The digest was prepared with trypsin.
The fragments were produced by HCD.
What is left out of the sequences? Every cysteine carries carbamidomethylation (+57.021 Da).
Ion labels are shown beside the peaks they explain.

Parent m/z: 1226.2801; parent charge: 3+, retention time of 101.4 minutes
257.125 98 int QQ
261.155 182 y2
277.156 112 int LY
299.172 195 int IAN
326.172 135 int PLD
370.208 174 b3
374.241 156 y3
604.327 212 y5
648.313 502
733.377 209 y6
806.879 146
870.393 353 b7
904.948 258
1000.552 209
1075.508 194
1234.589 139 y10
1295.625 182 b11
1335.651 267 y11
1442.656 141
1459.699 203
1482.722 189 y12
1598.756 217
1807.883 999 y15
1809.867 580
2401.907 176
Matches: {"LQQQEQDPTNLYIANLPLDFTEQMLETELNK": "high, 90%"}
Modified residues: none
Formula: C161H254N40O56S
Matched intensity: 58%
Cleavages seen: 11 of 30